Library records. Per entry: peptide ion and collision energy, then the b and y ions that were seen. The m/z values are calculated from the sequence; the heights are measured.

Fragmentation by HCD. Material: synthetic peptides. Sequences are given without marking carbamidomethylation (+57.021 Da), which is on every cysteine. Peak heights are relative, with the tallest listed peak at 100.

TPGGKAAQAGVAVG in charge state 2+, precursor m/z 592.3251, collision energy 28
175.108 12 y2
199.108 2 b2
246.145 7 y3
256.129 1 b3
313.151 1 b4
345.213 1 y4
356.193 1 b8++
391.711 2 b9++
402.235 1 y5
420.222 17 b10++
441.246 3 b5
469.756 61 b11++
473.272 1 y6
505.275 100 b12++
512.283 2 b6
541.801 2 y13++
554.809 14 b13++
583.320 5 b7
601.330 1 y7
711.378 4 b8
782.416 4 b9
839.437 13 b10
938.505 15 b11
985.543 1 y12
1009.543 20 b12

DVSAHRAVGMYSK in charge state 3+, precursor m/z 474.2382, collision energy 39
147.113 72 y1
199.108 10 y3++
215.103 35 b2
234.145 100 y2
302.135 3 b3
333.670 7 b6++
369.188 3 b7++
397.208 31 y3
447.233 15 b9++
456.242 6 y8++
512.753 4 b10++
524.771 27 y9++
528.249 6 y4
560.290 18 y10++
585.270 19 y5
603.806 69 y11++
653.340 5 y12++
666.332 4 b6
684.339 6 y6
737.369 4 b7
755.376 6 y7
893.459 7 b9
911.477 7 y8
1048.536 5 y9

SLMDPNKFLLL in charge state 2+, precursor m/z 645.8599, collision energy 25
132.102 13 y1
201.123 25 b2
245.186 48 y2
332.164 4 b3
358.270 1 y3
374.242 1 y6++
393.694 1 b7++
422.768 8 y7++
447.191 12 b4
467.229 11 b8++
505.338 1 y4
523.771 20 b9++
545.802 3 y9++
580.313 10 b10++
633.433 1 y5
658.286 1 b6
747.476 1 y6
786.381 7 b7
844.529 27 y7
933.450 35 b8
959.556 14 y8
1046.534 100 b9
1090.597 13 y9
1159.618 21 b10

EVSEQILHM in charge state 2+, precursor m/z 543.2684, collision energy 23
150.058 5 y1
229.118 30 b2
287.117 29 y2
316.150 3 b3
321.176 2 y5++
385.697 5 y6++
400.201 34 y3
429.213 42 y7++
445.193 2 b4
468.743 2 b8++
478.747 2 y8++
513.285 41 y4
573.251 2 b5
641.344 45 y5
686.336 3 b6
770.387 18 y6
799.420 2 b7
857.419 100 y7
956.487 2 y8

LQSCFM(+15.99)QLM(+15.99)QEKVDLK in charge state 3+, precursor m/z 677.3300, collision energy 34
147.113 49 y1
242.150 59 b2
260.197 100 y2
329.182 9 b3
375.224 29 y3
474.292 18 y4
489.213 2 b4
503.766 3 y8++
560.308 3 y9++
602.387 19 y5
624.337 4 y10++
697.855 7 y11++
731.430 10 y6
771.389 6 y12++
783.316 6 b6
851.404 3 y13++
859.488 14 y7
894.920 10 y14++
911.375 2 b7
1006.524 18 y8
1119.608 10 y9
1247.666 6 y10
1394.702 3 y11

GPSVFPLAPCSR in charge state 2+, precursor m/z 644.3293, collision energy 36
155.081 9 b2
175.119 6 y1
242.114 14 b3
262.151 7 y2
341.182 2 b4
400.708 5 y7++
474.242 1 y8++
519.234 14 y4
590.271 10 y5
703.356 8 y6
800.408 100 y7
947.477 37 y8
1046.545 5 y9
1133.577 6 y10

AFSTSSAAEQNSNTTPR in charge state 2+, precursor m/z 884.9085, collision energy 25
175.119 6 y1
219.113 19 b2
272.172 64 y2
306.145 12 b3
373.219 32 y3
407.193 5 b4
474.267 14 y4
494.225 5 b5
559.265 3 y10++
581.257 5 b6
588.310 11 y5
638.300 3 y12++
652.294 9 b7
675.342 20 y6
681.816 4 y13++
723.331 16 b8
732.340 14 y14++
775.856 17 y15++
789.385 53 y7
849.390 8 y16++
852.373 10 b9
917.444 54 y8
980.432 7 b10
1046.486 68 y9
1094.475 3 b11
1117.523 100 y10
1188.560 46 y11
1275.592 50 y12
1362.624 34 y13
1396.598 6 b14
1463.672 10 y14
1497.645 5 b15
1550.704 9 y15

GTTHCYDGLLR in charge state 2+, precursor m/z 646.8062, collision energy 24
159.076 2 b2
175.119 15 y1
288.203 4 y2
397.183 27 b4
458.309 40 y4
517.248 100 y8++
557.214 17 b5
567.772 70 y9++
573.336 8 y5
618.296 8 y10++
720.277 5 b6
736.399 30 y6
835.304 27 b7
892.325 2 b8
896.429 82 y7
1005.409 8 b9
1033.488 17 y8
1118.494 9 b10
1134.536 4 y9

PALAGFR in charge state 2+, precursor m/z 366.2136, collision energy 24
169.097 60 b2
175.119 4 y1
282.181 19 b3
322.187 1 y2
353.218 6 b4
379.209 20 y3
450.246 53 y4
563.330 100 y5
634.367 71 y6

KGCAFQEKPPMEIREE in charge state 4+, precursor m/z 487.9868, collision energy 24
148.060 26 y1
273.648 6 y4++
277.103 1 y2
282.634 5 b5++
338.169 1 y5++
346.154 10 b3
346.663 6 b6++
349.508 5 b9+++
381.859 3 b10+++
411.184 1 b7++
417.191 100 b4
433.204 25 y3
462.562 4 y11+++
475.232 17 b8++
500.742 35 y8++
506.248 5 b13+++
511.585 3 y12+++
523.758 80 b9++
546.288 50 y4
558.281 4 b14+++
564.260 33 b5
564.790 15 y9++
572.284 27 b10++
629.311 50 y10++
637.805 38 b11++
675.331 67 y5
692.318 5 b6
693.340 50 y11++
702.326 18 b12++
766.874 2 y12++
806.371 5 y6
821.361 4 b7
903.424 2 y7
949.456 2 b8
1000.477 11 y8

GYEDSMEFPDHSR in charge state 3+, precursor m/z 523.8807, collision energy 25
175.119 28 y1
221.092 72 b2
262.151 6 y2
306.148 18 y5++
350.135 8 b3
379.683 24 y6++
399.210 9 y3
444.204 12 y7++
465.162 2 b4
509.724 23 y8++
514.237 3 y4
552.194 2 b5
553.240 38 y9++
610.754 62 y10++
611.290 52 y5
675.275 100 y11++
758.358 23 y6
887.401 12 y7
1018.441 2 y8
1105.473 2 y9

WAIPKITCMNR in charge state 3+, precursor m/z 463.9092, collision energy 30
175.119 7 y1
258.124 18 b2
289.162 3 y2
290.620 1 y4++
341.144 2 y5++
420.202 7 y3
461.733 13 y7++
510.260 100 y8++
566.802 10 y9++
580.233 16 y4
602.320 8 y10++
681.281 48 y5
794.365 40 y6
922.460 10 y7
1019.513 14 y8

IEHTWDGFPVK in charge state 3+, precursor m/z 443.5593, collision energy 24
147.113 70 y1
172.121 21 y3++
246.181 14 y2
334.164 13 b5++
343.234 100 y3
490.302 16 y4
547.324 42 y5
608.293 33 y10++
662.351 52 y6
839.368 27 b7
949.478 21 y8
986.437 17 b8

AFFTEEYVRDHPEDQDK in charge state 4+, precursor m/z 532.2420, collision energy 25
147.113 1 y1
219.113 10 b2
366.164 5 y6++
390.198 1 y3
553.913 3 y13+++
587.596 20 y14+++
619.792 1 y10++
636.618 100 y15+++
685.641 6 y16+++
701.323 1 y11++
731.321 2 y6
765.845 3 y12++
830.366 5 y13++
880.890 2 y14++